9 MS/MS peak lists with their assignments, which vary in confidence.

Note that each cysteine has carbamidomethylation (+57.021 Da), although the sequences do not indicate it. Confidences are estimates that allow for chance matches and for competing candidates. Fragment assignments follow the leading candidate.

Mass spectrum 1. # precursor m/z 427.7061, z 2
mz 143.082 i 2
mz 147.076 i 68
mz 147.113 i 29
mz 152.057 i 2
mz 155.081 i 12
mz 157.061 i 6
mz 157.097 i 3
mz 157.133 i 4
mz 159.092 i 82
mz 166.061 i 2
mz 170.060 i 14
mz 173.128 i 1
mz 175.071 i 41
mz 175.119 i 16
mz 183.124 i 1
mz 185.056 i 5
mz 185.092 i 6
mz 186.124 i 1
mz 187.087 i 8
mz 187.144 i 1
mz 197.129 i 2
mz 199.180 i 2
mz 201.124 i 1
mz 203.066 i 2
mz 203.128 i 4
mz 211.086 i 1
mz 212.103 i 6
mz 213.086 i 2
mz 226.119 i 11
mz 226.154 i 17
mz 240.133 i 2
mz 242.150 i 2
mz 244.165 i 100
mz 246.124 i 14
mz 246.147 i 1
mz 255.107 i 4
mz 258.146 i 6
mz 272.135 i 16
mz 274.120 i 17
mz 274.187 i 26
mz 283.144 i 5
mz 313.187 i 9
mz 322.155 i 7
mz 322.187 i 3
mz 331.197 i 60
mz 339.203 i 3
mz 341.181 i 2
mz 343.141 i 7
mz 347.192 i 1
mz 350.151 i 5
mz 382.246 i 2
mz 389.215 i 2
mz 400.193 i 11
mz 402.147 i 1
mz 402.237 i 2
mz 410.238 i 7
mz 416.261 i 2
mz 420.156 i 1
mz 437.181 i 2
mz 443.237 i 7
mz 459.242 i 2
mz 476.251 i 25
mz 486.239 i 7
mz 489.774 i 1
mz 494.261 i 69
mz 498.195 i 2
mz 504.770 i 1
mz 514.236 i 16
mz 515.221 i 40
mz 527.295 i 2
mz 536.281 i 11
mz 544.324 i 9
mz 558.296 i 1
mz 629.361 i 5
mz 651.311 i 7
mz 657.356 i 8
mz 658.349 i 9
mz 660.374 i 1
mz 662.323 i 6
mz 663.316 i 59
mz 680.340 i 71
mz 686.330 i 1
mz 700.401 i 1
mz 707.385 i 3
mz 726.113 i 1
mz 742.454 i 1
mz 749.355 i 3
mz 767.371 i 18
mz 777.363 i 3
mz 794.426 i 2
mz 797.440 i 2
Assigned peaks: y1 +K = 147.113 | y2 +P = 244.165 | y3 +S = 331.197 | y4 +Y = 494.261 | y5 +W = 680.340 | y6 +S = 767.371 | b2 +SS = 175.071 | y2-H2O = 226.154 | y3-H2O = 313.187 | y4-H2O = 476.251 | y5-H2O = 662.323 | y5-NH3 = 663.316 | y6-H2O = 749.355 | b2-H2O = 157.061 | b3-H2O = 343.141 | a2 = 147.076 | internal SP-CO = 157.097 | internal SP = 185.092 | internal SW-CO = 246.124 | internal SW = 274.120 | internal WY-CO = 322.155 | internal WY = 350.151 | internal SWY = 437.181 | imm(W) = 159.092
Candidate: SSWYSPK, very high
Theoretical neutral mass: 853.3970 Da | Share of listed intensity explained: 68% | Protein match: Inositol hexakisphosphate and diphosphoinositol-pentakisphosphate kinase (F46F11.1, P91309) | Residues: 194-200

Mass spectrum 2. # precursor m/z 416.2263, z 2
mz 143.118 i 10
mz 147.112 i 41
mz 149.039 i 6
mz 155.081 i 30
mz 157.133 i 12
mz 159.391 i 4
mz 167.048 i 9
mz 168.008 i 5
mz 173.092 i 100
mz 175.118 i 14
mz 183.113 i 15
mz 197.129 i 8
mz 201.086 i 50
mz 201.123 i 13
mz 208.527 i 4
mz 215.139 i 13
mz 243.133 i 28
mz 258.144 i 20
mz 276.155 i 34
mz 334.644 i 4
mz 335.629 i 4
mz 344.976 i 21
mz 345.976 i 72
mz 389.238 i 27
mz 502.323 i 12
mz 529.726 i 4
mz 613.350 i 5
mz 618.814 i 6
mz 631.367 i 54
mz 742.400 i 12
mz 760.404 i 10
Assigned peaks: y1 +K = 147.112 | y2 +E = 276.155 | y3 +L = 389.238 | y4 +I = 502.323 | y5 +E = 631.367 | y6 +E = 760.404 | b2 +AE = 201.086 | y2-H2O = 258.144 | y5-H2O = 613.350 | y6-H2O = 742.400 | a2 = 173.092 | internal EI-CO = 215.139 | internal EI = 243.133
Candidate: AEEILEK, very high
Theoretical neutral mass: 830.4385 Da | Share of listed intensity explained: 63%

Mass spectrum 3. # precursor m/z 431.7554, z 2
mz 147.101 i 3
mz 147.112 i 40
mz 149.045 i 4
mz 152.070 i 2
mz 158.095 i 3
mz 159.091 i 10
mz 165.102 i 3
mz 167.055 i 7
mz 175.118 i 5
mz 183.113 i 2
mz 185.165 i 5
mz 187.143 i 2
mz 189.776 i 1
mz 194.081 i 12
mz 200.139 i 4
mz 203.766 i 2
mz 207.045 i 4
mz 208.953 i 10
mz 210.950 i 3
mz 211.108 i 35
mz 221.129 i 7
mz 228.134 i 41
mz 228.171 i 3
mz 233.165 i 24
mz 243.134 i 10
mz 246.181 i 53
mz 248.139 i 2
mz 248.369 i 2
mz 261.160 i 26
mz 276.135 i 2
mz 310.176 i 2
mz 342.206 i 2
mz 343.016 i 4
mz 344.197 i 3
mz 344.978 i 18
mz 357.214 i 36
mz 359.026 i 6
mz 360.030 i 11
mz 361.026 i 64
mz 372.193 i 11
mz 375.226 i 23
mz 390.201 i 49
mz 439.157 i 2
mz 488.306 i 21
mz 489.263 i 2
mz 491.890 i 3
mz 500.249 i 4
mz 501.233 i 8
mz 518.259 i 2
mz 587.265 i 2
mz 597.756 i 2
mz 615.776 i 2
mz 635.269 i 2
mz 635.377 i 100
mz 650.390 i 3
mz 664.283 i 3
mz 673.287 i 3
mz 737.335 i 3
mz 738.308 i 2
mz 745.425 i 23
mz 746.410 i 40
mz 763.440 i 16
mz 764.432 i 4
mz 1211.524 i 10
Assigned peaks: y1 +K = 147.112 | y2 +V = 246.181 | y3 +E = 375.226 | y4 +I = 488.306 | y5 +F = 635.377 | y6 +Q = 763.440 | b2 +VQ = 228.134 | y2-H2O = 228.171 | y3-H2O = 357.214 | y6-H2O = 745.425 | y6-NH3 = 746.410 | b2-NH3 = 211.108 | a2 = 200.139 | internal FI-CO = 233.165 | internal IE = 243.134 | internal QF-CO = 248.139 | internal FI = 261.160 | internal QF = 276.135 | internal FIE-H2O = 372.193 | internal FIE = 390.201 | internal QFIE = 518.259
Candidate: VQFIEVK, very high
Theoretical neutral mass: 861.4960 Da | Share of listed intensity explained: 69% | Protein match: Bms1-type G domain-containing protein (CELE_Y61A9LA.10, Q9N306) | Residues: 125-131

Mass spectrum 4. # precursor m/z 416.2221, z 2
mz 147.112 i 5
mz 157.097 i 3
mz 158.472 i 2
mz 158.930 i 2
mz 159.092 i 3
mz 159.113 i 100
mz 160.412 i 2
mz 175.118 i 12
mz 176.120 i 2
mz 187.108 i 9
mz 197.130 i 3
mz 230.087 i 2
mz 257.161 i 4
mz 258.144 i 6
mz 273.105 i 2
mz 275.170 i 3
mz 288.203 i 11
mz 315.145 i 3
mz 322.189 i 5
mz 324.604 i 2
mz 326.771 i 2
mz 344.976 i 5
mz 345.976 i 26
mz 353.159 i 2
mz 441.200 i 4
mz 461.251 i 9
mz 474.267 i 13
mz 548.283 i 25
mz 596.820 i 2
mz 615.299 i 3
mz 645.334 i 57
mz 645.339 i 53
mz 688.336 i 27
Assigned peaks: y1 +K = 147.112 | y2 +Q = 275.170 | y3 +W = 461.251 | y4 +S = 548.283 | y5 +P = 645.334 | b2 +SV = 187.108 | y2-H2O = 257.161 | y2-NH3 = 258.144 | a2 = 159.113 | internal VP = 197.130 | internal WQ = 315.145 | imm(W) = 159.092
Candidate: SVPSWQK, high
Theoretical neutral mass: 830.4287 Da | Share of listed intensity explained: 55% | Protein match: Small ribosomal subunit protein uS15 (rps-13, P51404) | Residues: 21-27

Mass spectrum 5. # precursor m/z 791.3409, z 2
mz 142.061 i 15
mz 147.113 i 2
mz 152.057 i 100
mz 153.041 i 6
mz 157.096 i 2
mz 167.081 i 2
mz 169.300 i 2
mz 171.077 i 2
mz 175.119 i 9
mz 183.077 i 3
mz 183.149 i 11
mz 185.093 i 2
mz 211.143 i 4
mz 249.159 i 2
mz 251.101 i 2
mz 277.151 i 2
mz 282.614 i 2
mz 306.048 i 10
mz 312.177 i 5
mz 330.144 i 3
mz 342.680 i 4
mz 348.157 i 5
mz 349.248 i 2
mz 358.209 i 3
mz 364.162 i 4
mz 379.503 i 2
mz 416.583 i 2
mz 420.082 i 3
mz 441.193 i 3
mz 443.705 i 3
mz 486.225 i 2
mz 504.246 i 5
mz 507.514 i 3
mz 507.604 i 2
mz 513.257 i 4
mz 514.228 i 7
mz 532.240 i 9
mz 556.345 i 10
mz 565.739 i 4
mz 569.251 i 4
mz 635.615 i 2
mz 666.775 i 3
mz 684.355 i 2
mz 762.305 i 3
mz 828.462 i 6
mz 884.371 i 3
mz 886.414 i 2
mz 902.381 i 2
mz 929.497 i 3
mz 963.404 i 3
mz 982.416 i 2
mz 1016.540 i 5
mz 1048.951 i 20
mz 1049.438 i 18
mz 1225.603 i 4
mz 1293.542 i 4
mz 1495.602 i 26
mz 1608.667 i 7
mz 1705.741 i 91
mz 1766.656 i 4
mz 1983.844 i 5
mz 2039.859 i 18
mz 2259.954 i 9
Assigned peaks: nothing assigned
Candidate: no reliable match

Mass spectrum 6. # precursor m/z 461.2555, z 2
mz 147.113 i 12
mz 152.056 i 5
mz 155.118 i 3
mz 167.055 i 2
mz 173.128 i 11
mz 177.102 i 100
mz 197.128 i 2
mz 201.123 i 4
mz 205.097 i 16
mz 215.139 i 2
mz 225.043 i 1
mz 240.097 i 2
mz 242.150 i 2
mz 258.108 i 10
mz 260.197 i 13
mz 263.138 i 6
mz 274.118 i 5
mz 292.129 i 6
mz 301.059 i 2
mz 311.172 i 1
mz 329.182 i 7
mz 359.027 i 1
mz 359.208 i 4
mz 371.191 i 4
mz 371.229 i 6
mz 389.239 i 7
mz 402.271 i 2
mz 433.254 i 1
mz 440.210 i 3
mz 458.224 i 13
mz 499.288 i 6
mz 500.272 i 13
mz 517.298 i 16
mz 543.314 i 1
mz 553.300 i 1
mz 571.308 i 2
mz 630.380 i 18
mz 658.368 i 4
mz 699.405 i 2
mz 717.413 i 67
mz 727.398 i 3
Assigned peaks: y1 +K = 147.113 | y2 +L = 260.197 | y3 +E = 389.239 | y4 +Q = 517.298 | y5 +L = 630.380 | y6 +S = 717.413 | y6++ = 359.208 | b2 +GF = 205.097 | b3 +S = 292.129 | y3-H2O = 371.229 | y4-H2O = 499.288 | y4-NH3 = 500.272 | y6-H2O = 699.405 | b3-H2O = 274.118 | a2 = 177.102 | internal SL-CO = 173.128 | internal SL = 201.123 | internal QE-H2O = 240.097 | internal LQ = 242.150 | internal QE = 258.108 | internal SLQ-H2O = 311.172 | internal SLQ = 329.182 | internal LQE = 371.191 | internal SLQE = 458.224
Candidate: GFSLQELK, very high
Theoretical neutral mass: 920.4967 Da | Share of listed intensity explained: 89% | Protein match: Large ribosomal subunit protein eL13 (rpl-13, P91128) | Residues: 75-82

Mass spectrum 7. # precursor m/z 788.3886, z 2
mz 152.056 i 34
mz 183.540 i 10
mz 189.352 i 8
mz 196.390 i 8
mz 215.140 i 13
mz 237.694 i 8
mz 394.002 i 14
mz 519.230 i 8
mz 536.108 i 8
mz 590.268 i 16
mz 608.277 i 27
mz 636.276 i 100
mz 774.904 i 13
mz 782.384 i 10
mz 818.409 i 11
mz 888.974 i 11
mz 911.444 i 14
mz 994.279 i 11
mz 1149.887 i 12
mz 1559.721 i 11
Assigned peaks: nothing assigned
Candidate: unknown

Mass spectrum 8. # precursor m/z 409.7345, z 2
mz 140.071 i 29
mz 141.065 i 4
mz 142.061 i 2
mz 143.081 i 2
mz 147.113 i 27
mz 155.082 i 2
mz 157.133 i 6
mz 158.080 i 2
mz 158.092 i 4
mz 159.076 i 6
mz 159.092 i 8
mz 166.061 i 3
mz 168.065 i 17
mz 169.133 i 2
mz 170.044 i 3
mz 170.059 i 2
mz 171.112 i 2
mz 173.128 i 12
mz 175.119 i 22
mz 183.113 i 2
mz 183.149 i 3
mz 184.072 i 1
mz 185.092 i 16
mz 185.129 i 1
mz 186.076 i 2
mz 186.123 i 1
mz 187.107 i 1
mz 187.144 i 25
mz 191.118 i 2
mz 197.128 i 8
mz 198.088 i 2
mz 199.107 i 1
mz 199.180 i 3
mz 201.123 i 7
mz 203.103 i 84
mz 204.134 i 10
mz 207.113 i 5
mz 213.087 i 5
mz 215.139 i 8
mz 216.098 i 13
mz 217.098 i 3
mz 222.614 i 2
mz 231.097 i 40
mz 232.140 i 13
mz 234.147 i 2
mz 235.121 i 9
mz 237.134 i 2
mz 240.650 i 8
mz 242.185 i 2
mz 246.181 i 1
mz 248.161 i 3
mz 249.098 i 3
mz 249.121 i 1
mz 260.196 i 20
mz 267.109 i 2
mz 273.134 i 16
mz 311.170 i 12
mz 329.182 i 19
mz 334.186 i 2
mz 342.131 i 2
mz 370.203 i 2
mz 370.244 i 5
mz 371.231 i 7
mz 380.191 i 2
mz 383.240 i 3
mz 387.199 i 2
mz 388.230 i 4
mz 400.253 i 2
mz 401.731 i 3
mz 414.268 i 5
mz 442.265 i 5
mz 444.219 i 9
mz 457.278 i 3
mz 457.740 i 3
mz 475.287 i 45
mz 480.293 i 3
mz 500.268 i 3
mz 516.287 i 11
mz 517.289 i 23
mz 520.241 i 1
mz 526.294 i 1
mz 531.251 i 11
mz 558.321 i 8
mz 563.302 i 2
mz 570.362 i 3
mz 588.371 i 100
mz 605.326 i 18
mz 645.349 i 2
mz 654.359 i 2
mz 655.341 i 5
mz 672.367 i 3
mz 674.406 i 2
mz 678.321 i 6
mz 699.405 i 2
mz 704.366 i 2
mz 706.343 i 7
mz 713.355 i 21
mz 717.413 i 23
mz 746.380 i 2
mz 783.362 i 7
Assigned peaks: y1 +K = 147.113 | y2 +I = 260.196 | y4 +SQ = 475.287 | y5 +L = 588.371 | y6 +E = 717.413 | b2 +TE = 231.097 | y2-H2O = 242.185 | y3-H2O = 370.244 | y3-NH3 = 371.231 | y4-H2O = 457.278 | y5-H2O = 570.362 | y6-H2O = 699.405 | b2-H2O = 213.087 | a2 = 203.103 | internal LS-CO = 173.128 | internal LS-H2O = 183.113 | internal SQ-H2O = 198.088 | internal LS = 201.123 | internal SQ = 216.098 | internal LSQ-H2O = 311.170 | internal LSQ = 329.182 | internal LSQI = 442.265 | internal SQ 13C = 217.098
Candidate: TELSQIK, high
Theoretical neutral mass: 817.4545 Da | Share of listed intensity explained: 50%

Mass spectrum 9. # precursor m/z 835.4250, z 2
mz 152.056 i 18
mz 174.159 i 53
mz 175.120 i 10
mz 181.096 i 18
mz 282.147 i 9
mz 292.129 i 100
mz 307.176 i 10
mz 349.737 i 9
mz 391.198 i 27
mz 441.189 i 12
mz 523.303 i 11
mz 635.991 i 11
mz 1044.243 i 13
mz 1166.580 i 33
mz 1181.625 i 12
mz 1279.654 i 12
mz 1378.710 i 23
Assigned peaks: y12 = 1166.580 | y13 +I = 1279.654 | y14 +V = 1378.710 | b2 +YQ = 292.129 | b3 +V = 391.198
Candidate: YQVISDTGTSFLGGPK, low

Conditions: Taxon: Caenorhabditis elegans. The protein sample was treated with trypsin for digestion. Instrument used: Q Exactive. Multiply charged fragments may be listed at their singly charged m/z, since the data were charge-deconvoluted.